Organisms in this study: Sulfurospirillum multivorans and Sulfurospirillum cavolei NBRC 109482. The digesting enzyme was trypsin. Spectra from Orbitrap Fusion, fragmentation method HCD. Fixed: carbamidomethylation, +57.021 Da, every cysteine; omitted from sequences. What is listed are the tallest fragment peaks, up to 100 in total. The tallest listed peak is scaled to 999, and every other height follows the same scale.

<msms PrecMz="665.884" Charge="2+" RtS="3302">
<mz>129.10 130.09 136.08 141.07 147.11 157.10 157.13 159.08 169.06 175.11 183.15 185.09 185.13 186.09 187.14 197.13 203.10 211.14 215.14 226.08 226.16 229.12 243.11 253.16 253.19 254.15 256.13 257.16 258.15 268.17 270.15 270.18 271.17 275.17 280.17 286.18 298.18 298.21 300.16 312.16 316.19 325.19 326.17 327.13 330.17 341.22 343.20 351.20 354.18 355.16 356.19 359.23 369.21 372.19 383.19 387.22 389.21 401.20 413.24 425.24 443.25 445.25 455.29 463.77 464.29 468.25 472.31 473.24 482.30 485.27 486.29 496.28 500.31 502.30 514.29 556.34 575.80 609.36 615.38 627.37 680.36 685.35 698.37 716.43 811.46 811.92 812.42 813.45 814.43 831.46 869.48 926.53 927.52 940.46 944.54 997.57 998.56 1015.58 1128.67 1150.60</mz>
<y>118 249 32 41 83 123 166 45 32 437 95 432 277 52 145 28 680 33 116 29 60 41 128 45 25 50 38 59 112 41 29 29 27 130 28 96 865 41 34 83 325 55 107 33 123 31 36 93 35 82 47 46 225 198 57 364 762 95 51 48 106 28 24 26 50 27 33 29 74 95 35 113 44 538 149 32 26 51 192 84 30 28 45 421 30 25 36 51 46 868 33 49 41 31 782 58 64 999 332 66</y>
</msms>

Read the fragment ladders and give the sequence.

From precursor m/z 665.884 and charge 2+, the neutral mass comes to 1329.753 Da.

y series (read from the C-terminus; start 19.018, water plus a proton):
y1 147.11: +128.09 = K
y2 275.17: +128.06 = Q
y3 389.21: +114.04 = N
y4 502.30: +113.09 = L/I
y5 615.38: +113.08 = L/I
y6 716.43: +101.05 = T
y7 831.46: +115.03 = D
y8 944.54: +113.08 = L/I
y9 1015.58: +71.04 = A
y10 1128.67: +113.09 = L/I
Intact peptide (MH+) less the final y ion: 202.09 = a gap (could be A + M, or T + T, in either order)

The b ions, taken from the N-terminus, build up from a proton (1.007):
b2 203.10: +202.09 = a gap (could be A + M, or T + T, in either order)
b3 316.19: +113.09 = L/I
b4 387.22: +71.03 = A
b5 500.31: +113.09 = L/I

Reading, N- to C-terminus: [gap 202.09]LALDTLLNQK (unresolved stretches are given as masses). L = Leu or Ile.

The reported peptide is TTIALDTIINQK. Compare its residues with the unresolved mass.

202.09 = TT (calculated 202.095)
Calculated mass 1329.750 Da; observed 1329.753 Da.

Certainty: firm
Annotated peaks:
  1015.58 y(9)
  831.46 y(7)
  298.18 b(3)-H2O
  944.54 y(8)
  389.21 y(3)
  203.10 b(2)
  502.30 y(4)
  175.11 a(2)
  185.09 b(2)-H2O
  716.43 y(6)
  387.22 b(4)
  1128.67 y(10)
  316.19 b(3)
  185.13 int. IA
  130.09 y(1)-NH3
  369.21 b(4)-H2O
  372.19 y(3)-NH3
  615.38 y(5)
  157.13 int. IA-CO
  187.14 int. TI-CO
  275.17 y(2)
  243.11 int. NQ
  330.17 int. LDT
  129.10 y(1)-H2O
  215.14 int. TI
  258.15 y(2)-NH3
  443.25 int. LDTI
  286.18 int. TIA
  401.20 int. ALDT
  485.27 y(4)-NH3
  312.16 int. LDT-H2O
  147.11 y(1)
  482.30 b(5)-H2O
  998.56 y(9)-NH3
  257.16 y(2)-H2O
  997.57 y(9)-H2O
  413.24 int. IALD
  813.45 y(7)-H2O
  926.53 y(8)-H2O
  356.19 int. INQ
  359.23 a(4)
  814.43 y(7)-NH3
  698.37 b(7)-H2O
  500.31 b(5)
  927.52 y(8)-NH3
  268.17 int. TIA-H2O
  298.21 int. IAL
  229.12 int. LD
  300.16 int. ALD
  472.31 a(5)
  341.22 int. IIN
  811.46 b(8)-H2O
  197.13 int. TI-H2O
  463.77 y(8)-H2O 2+